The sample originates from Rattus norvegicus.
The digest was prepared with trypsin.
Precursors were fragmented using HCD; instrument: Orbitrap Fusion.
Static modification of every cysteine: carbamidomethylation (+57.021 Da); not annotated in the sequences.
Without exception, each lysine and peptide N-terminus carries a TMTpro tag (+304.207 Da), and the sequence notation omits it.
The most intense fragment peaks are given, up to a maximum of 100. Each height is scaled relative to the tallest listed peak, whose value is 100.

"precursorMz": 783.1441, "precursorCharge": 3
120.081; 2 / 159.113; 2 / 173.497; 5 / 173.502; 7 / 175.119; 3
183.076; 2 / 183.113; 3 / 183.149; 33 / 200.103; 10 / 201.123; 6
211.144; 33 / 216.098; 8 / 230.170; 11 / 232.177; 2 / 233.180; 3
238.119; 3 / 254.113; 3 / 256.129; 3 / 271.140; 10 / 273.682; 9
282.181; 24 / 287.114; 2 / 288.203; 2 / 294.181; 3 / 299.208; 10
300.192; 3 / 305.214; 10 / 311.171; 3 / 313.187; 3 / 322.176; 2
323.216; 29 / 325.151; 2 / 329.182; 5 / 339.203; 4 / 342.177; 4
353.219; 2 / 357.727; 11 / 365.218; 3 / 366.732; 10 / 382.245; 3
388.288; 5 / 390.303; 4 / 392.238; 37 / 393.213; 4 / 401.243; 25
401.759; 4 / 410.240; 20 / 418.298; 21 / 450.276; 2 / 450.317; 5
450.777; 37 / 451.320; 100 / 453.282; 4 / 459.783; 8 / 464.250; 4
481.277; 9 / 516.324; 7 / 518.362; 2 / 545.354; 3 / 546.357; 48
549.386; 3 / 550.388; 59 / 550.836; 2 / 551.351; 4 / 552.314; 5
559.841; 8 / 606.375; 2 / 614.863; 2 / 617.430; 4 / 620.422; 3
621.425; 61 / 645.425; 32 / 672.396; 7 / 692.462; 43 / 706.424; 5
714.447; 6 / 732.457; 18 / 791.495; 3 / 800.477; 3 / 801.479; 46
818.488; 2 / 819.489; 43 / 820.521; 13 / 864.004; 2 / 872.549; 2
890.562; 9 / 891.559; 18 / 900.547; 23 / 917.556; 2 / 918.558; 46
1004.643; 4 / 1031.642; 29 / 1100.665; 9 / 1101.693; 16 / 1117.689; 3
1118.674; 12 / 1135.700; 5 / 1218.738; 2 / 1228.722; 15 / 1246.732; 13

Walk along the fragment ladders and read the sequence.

Precursor m/z 783.1441, charge 3+, neutral mass 2346.410 Da.

Starting from water plus a proton (19.018), the y series reads from the C-terminus:
y1 451.320: +432.302 = K(+304.21)
y2 550.388: +99.068 = V
y3 621.425: +71.037 = A
y4 692.462: +71.037 = A
y5 820.521: +128.059 = Q
y6 891.559: +71.038 = A
y7 1004.643: +113.084 = L/I
y8 1101.693: +97.050 = P
End of the y ladder to MH+: 1245.72 = an unread stretch

Beginning at a proton (1.007), read the b ions from the N-terminus:
b1 418.298: +417.291 = L/I with the terminal +304.21
b2 546.357: +128.059 = Q
b3 645.425: +99.068 = V
b4 732.457: +87.032 = S
b5 819.489: +87.032 = S
b6 918.558: +99.069 = V
b7 1031.642: +113.084 = L/I
b8 1118.674: +87.032 = S
b9 1246.732: +128.058 = Q

Answer: the peptide is LQVSSVLSQPLAQAAVK, with calculated mass 2346.413 Da. Telling L from I takes more than these masses.

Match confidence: 99%
Annotated peaks: 183.113 int. LS-H2O, 183.149 int. PL-CO, 200.103 int. AQ, 201.123 int. LS, 211.144 int. PL, 216.098 int. SQ, 271.140 int. AQA, 282.181 int. PLA, 300.192 int. SVL, 305.214 cleaved tag, 311.171 int. LSQ-H2O, 313.187 int. LAQ, 329.182 int. LSQ, 339.203 int. QPL, 342.177 int. AQAA, 390.303 a1, 410.240 int. QPLA, 418.298 b1, 451.320 y1, 481.277 int. PLAQA, 518.362 a2, 546.357 b2, 550.388 y2, 551.351 y8²⁺, 552.314 int. PLAQAA, 617.430 a3, 621.425 y3, 645.425 b3, 692.462 y4, 714.447 b4-H2O, 732.457 b4, 791.495 a5, 801.479 b5-H2O, 819.489 b5, 820.521 y5, 890.562 a6, 891.559 y6, 900.547 b6-H2O, 918.558 b6, 1004.643 y7, 1031.642 b7, 1100.665 b8-H2O, 1101.693 y8, 1118.674 b8, 1218.738 a9, 1228.722 b9-H2O, 1246.732 b9